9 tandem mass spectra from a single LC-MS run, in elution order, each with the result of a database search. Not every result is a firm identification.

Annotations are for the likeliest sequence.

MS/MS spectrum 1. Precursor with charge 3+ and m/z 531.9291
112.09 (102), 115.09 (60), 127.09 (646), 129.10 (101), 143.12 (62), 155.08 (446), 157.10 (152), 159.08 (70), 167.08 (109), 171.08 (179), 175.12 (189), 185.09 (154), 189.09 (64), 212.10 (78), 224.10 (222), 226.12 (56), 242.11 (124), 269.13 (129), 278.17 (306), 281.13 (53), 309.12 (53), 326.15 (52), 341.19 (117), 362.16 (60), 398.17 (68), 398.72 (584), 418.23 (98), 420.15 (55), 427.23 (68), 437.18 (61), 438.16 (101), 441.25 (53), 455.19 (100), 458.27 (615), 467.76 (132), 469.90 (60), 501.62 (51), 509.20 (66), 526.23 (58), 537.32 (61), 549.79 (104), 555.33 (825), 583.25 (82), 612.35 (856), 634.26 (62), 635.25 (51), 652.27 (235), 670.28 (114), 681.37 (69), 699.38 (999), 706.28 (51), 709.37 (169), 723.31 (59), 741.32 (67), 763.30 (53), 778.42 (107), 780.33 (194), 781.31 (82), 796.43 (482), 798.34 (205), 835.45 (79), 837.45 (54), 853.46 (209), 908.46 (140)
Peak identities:
175.12	y1
458.27	y4
555.33	y5
278.17	y5^2+
612.35	y6
699.38	y7
796.43	y8
398.72	y8^2+
853.46	y9
427.23	y9^2+
155.08	b2
269.13	b3
326.15	b4
455.19	b5
526.23	b6
583.25	b7
670.28	b8
741.32	b9
798.34	b10
441.25	y4-17
681.37	y7-18
341.19	y7-18^2+
778.42	y8-18
835.45	y9-18
418.23	y9-18^2+
309.12	b4-17
437.18	b5-18
438.16	b5-17
509.20	b6-17
652.27	b8-18
723.31	b9-18
780.33	b10-18
781.31	b10-17
127.09	a2
157.10	internal PS-28
159.08	internal SA
167.08	internal PS-18
171.08	internal P[Oxidation]G
185.09	internal PS
212.10	internal PN
224.10	internal GPS-18
226.12	internal AGP
242.11	internal GPS
398.17	internal PNGE
112.09	imm(R-17)
Top candidate: GPNGEAGSAGPSGPP[Oxidation]GLR (70%)

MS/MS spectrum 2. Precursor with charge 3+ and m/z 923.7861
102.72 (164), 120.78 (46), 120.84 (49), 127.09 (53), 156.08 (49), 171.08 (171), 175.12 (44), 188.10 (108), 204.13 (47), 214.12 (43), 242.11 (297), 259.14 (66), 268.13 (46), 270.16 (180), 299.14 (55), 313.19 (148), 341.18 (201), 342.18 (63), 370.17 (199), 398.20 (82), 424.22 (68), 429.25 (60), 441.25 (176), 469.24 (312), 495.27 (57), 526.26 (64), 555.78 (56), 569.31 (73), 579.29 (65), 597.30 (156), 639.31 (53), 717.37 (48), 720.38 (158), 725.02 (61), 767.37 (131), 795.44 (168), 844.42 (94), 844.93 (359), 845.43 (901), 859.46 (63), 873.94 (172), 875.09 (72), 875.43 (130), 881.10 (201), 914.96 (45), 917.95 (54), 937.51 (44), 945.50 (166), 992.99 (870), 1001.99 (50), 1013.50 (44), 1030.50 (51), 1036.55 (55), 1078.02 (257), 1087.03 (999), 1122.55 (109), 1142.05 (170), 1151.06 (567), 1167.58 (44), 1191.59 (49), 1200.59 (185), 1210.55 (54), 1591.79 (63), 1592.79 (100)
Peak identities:
175.12	y1
717.37	y16^2+
917.95	y21^2+
1001.99	y23^2+
1030.50	y24^2+
1087.03	y25^2+
1122.55	y26^2+
1151.06	y27^2+
1200.59	y28^2+
881.10	y31^3+
242.11	b3
299.14	b4
370.17	b5
469.24	b6
526.26	b7
597.30	b8
767.37	b10
270.16	y2-18
992.99	y23-18^2+
1078.02	y25-18^2+
1142.05	y27-18^2+
1191.59	y28-18^2+
579.29	b8-18
214.12	a3
342.18	a5
441.25	a6
569.31	a8
171.08	internal P[Oxidation]G
268.13	internal P[Oxidation]GP
341.18	internal P[Oxidation]GAV
398.20	internal P[Oxidation]GAVG
Top candidate: GAP[Oxidation]GAVGAP[Oxidation]GPAGATGDRGEAGPAGPAGPAGP[Oxidation]R (15%) or GAP[Oxidation]GAVGAP[Oxidation]GPAGATGDRGEAGPAGPAGP[Oxidation]AGPR (10%) or GAP[Oxidation]GAVGAP[Oxidation]GPAGATGDRGEAGPAGP[Oxidation]AGPAGPR (5%)

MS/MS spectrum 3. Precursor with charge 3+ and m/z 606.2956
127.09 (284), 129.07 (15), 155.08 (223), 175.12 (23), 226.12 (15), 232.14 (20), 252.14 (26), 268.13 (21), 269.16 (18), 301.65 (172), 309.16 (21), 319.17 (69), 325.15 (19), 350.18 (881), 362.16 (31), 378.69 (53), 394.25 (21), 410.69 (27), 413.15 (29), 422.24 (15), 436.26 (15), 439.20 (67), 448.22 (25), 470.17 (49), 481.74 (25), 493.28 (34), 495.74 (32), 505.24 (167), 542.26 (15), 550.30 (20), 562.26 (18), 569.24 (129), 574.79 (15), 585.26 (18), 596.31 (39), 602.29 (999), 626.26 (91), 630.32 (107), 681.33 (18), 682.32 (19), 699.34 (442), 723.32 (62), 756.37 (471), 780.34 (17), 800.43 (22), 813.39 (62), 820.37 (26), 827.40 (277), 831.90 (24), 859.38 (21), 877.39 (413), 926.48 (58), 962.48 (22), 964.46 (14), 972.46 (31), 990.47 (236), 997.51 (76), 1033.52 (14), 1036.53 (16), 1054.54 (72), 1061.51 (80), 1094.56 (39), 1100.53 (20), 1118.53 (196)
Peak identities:
175.12	y1
232.14	y2
319.17	y3
448.22	y4
505.24	y5
602.29	y6
301.65	y6^2+
699.34	y7
350.18	y7^2+
756.37	y8
378.69	y8^2+
827.40	y9
997.51	y11
1094.56	y12
596.31	y13^2+
831.90	y18^2+
155.08	b2
268.13	b3
325.15	b4
569.24	b6
626.26	b7
723.32	b8
820.37	b9
877.39	b10
990.47	b11
1061.51	b12
1118.53	b13
585.26	y6-17
681.33	y7-18
682.32	y7-17
562.26	b7-64
813.39	b10-64
859.38	b10-18
926.48	b11-64
972.46	b11-18
1054.54	b13-64
1100.53	b13-18
127.09	a2
962.48	a11
1033.52	a12
129.07	internal AG
226.12	internal AGP
252.14	internal GPP
309.16	internal GPPG
436.26	internal PPGLA
493.28	internal PPGLAG
Top candidate: GPP[Oxidation]GPM[Oxidation]GPPGLAGPPGESGR (45%) or GPP[Oxidation]GP[Oxidation]MGPPGLAGPPGESGR (25%)

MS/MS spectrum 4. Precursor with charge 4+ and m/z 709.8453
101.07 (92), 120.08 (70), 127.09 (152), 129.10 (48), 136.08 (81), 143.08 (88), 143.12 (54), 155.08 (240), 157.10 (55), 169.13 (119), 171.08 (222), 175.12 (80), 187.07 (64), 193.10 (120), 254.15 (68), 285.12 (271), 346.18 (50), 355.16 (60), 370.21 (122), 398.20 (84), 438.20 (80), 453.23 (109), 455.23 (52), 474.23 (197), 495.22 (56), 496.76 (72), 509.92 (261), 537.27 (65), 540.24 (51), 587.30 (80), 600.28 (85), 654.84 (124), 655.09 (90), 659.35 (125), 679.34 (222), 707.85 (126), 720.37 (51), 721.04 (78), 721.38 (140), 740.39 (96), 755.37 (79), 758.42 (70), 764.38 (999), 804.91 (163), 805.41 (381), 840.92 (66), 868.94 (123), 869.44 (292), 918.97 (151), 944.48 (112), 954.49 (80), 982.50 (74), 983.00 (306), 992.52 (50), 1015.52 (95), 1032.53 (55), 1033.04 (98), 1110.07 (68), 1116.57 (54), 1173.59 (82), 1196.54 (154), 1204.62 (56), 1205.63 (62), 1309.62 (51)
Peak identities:
175.12	y1
474.23	y4
659.35	y6
758.42	y7
944.48	y9
1015.52	y10
1116.57	y11
1173.59	y12
587.30	y12^2+
679.34	y14^2+
453.23	y14^3+
707.85	y15^2+
764.38	y16^2+
509.92	y16^3+
187.07	b2
540.24	b6
1196.54	b13
1309.62	b14
755.37	y16-18^2+
127.09	internal GP-28
129.10	internal VG-28
143.08	internal P[Oxidation]G-28
155.08	internal GP
157.10	internal VG
171.08	internal P[Oxidation]G
355.16	internal P[Oxidation]GP[Oxidation]A
600.28	internal PP[Oxidation]GFQG
101.07	imm(Q)
120.08	imm(F)
Top candidate: GEQGPAGPP[Oxidation]GFQGLP[Oxidation]GP[Oxidation]AGTAGEVGKP[Oxidation]GER (35%)

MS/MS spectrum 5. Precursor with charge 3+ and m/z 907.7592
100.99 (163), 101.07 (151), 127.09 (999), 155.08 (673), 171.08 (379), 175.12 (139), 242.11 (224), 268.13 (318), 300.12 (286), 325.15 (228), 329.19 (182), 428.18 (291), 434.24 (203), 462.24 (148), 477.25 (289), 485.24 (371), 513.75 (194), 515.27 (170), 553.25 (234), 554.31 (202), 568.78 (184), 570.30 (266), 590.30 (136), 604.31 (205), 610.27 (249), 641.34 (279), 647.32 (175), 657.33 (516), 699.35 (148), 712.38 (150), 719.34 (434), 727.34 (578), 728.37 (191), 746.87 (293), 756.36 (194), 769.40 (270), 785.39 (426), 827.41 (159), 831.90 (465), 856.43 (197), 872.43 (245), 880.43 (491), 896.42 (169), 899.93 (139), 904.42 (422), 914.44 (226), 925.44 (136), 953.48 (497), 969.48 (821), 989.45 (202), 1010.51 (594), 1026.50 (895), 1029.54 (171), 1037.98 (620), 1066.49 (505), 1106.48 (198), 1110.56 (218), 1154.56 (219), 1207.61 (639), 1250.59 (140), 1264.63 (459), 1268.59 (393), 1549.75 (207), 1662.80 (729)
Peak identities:
175.12	y1
329.19	y3
570.30	y6
657.33	y7
728.37	y8
785.39	y9
872.43	y10
969.48	y11
485.24	y11^2+
1026.50	y12
513.75	y12^2+
1154.56	y13
727.34	y16^2+
904.42	y20^2+
989.45	y22^2+
1037.98	y23^2+
1066.49	y24^2+
462.24	b5
590.30	b6
647.32	b7
914.44	b10
1268.59	b14
568.78	y13-18^2+
896.42	b10-18
1250.59	b14-18
434.24	a5
127.09	internal GP-28
155.08	internal GP
171.08	internal P[Oxidation]G
242.11	internal GPS
268.13	internal GPP[Oxidation]
300.12	internal P[Oxidation]GE
325.15	internal GPP[Oxidation]G
428.18	internal P[Oxidation]GEQ
101.07	imm(Q)
Top candidate: GFSGLQGPP[Oxidation]GPP[Oxidation]GSP[Oxidation]GEQGPSGASGP[Oxidation]AGPR (55%) or GFSGLQGPP[Oxidation]GPP[Oxidation]GSP[Oxidation]GEQGP[Oxidation]SGASGPAGPR (10%)

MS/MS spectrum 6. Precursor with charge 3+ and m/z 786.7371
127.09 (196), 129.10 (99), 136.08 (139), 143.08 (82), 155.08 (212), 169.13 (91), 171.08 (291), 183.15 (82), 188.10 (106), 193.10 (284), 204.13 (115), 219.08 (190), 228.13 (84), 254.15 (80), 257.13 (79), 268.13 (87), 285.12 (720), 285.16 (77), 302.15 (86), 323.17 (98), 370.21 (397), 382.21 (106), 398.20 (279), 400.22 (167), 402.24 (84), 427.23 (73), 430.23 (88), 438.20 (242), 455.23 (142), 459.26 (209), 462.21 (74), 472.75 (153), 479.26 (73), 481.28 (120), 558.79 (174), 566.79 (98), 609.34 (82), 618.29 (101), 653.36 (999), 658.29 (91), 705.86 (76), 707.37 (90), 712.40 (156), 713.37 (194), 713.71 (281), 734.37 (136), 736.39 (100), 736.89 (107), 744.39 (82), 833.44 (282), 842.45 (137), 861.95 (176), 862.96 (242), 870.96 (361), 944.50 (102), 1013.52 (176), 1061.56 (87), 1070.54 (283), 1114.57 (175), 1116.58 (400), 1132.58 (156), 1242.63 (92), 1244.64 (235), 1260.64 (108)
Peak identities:
204.13	y2
402.24	y4
459.26	y5
712.40	y8
1132.58	y12
566.79	y12^2+
1260.64	y14
744.39	y17^2+
842.45	y19^2+
870.96	y20^2+
713.37	y24^3+
618.29	b6
129.10	y1-18
944.50	y10-18
472.75	y10-18^2+
1114.57	y12-18
1242.63	y14-18
833.44	y19-18^2+
861.95	y20-18^2+
658.29	b7-17
193.10	a2
228.13	internal VGA
254.15	internal GPV
285.12	internal P[Oxidation]GN
285.16	internal GNI
382.21	internal NIGP
398.20	internal P[Oxidation]GNI
455.23	internal P[Oxidation]GNIG
481.28	internal PVGAVG
136.08	imm(Y)
713.71	y24^3+ M+1
Top candidate: GYP[Oxidation]GNIGPVGAVGAP[Oxidation]GP[Oxidation]HGPVGPTGK (25%) or GYP[Oxidation]GNIGP[Oxidation]VGAVGAP[Oxidation]GPHGPVGPTGK (5%)

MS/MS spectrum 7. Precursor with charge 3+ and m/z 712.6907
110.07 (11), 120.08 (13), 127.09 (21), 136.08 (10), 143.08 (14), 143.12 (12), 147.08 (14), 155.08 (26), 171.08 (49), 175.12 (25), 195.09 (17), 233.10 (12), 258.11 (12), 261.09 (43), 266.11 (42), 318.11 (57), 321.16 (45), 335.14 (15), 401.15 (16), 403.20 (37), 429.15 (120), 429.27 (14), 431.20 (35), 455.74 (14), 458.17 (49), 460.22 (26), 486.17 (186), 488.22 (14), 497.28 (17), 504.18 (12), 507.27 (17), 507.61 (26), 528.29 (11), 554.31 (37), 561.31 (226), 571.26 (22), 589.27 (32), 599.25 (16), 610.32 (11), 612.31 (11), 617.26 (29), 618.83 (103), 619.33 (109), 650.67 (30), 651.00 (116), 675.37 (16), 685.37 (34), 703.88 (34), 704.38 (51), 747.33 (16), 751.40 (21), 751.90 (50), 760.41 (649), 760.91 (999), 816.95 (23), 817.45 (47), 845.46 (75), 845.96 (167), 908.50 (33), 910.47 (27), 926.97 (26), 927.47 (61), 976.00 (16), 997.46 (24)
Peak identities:
175.12	y1
528.29	y6
908.50	y10
561.31	y12^2+
618.83	y13^2+
675.37	y14^2+
703.88	y15^2+
760.41	y16^2+
816.95	y17^2+
845.46	y18^2+
650.67	y20^3+
504.18	b5
617.26	b6
610.32	y13-17^2+
751.40	y16-18^2+
751.90	y16-17^2+
429.15	b4-18
486.17	b5-18
599.25	b6-18
589.27	a6
127.09	internal GP-28
143.08	internal GP[Oxidation]-28
155.08	internal GP
171.08	internal GP[Oxidation]
233.10	internal P[Oxidation]M[Oxidation]-28
261.09	internal P[Oxidation]M[Oxidation]
318.11	internal GP[Oxidation]M[Oxidation]
431.20	internal P[Oxidation]M[Oxidation]GL
612.31	internal P[Oxidation]GIDGR
619.33	y13^2+ M+1
704.38	y15^2+ M+1
760.91	y16^2+ M+1
Top candidate: EGP[Oxidation]M[Oxidation]GLP[Oxidation]GIDGRP[Oxidation]GPIGPAGAR (35%)

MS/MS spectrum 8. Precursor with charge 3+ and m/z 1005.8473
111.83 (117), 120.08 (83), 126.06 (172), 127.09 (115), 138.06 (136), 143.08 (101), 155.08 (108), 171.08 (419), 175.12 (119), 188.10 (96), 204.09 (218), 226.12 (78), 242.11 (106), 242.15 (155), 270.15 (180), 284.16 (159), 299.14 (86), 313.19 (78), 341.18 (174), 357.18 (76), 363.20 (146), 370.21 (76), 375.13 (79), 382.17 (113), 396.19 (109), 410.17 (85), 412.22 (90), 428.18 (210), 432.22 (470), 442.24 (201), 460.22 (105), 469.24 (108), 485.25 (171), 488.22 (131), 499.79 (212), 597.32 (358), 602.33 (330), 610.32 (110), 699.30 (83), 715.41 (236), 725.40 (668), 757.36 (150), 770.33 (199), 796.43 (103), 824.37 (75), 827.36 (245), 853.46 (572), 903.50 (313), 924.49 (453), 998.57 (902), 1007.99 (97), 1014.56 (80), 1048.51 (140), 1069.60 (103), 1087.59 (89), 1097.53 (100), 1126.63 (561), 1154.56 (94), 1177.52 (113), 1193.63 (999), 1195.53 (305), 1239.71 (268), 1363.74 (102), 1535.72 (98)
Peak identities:
175.12	y1
432.22	y4
602.33	y6
715.41	y7
998.57	y10
499.79	y10^2+
1069.60	y11
1126.63	y12
1239.71	y13
155.08	b2
242.11	b3
299.14	b4
428.18	b5
699.30	b8
770.33	b9
827.36	b10
1195.53	b14
410.17	b5-18
1177.52	b14-18
127.09	a2
226.12	internal AGP
242.15	internal LGA
284.16	internal P[Oxidation]GI
341.18	internal GLP[Oxidation]G
412.22	internal P[Oxidation]QGL
Top candidate: GPSGEP[Oxidation]GTAGPP[Oxidation]GTP[Oxidation]GP[Oxidation]QGLLGAP[Oxidation]GILGLP[Oxidation]GSR (35%)

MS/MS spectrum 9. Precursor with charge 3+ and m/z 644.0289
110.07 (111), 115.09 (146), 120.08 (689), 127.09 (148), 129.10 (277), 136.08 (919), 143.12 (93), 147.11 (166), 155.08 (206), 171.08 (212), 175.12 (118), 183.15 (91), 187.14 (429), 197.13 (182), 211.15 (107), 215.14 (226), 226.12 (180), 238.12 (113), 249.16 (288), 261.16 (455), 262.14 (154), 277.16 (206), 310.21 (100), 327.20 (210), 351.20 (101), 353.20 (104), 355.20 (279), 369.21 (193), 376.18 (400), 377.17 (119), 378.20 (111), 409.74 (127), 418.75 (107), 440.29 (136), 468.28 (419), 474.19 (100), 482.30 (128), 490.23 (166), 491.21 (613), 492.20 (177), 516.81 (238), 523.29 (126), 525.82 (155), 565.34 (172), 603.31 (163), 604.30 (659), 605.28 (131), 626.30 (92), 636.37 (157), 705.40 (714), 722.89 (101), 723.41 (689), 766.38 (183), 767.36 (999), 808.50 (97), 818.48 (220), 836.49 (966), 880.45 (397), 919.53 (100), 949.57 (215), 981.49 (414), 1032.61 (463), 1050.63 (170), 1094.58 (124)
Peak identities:
147.11	y1
261.16	y2
376.18	y3
491.21	y4
604.30	y5
767.36	y6
880.45	y7
981.49	y8
1094.58	y9
211.15	b2
355.20	b4
468.28	b5
565.34	b6
636.37	b7
723.41	b8
836.49	b9
949.57	b10
1050.63	b11
129.10	y1-18
474.19	y4-17
722.89	y13-18^2+
705.40	b8-18
818.48	b9-18
1032.61	b11-18
183.15	a2
327.20	a4
440.29	a5
808.50	a9
187.14	internal LT-28
197.13	internal LT-18
215.14	internal LT
249.16	internal LY-28
277.16	internal LY
369.21	internal LPAS
378.20	internal TLY
482.30	internal PASLL
523.29	internal PSGLPA
136.08	imm(Y)
Top candidate: LPSGLPASLLTLYLDN[Deamidated]NK (45%) or LPSGLPASLLTLYLDNN[Deamidated]K (45%) or PLSGLPASLLTLYLDN[Deamidated]NK (5%)

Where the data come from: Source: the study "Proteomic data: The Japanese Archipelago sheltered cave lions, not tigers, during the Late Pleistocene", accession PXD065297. Conditions of this sample: organism: Panthera leo; material: bone; setting: modern museum specimen; extract: ammonium bicarbonate extraction, trypsin digestion. Protease: trypsin. Instrument and fragmentation method: Orbitrap Exploris 480, HCD.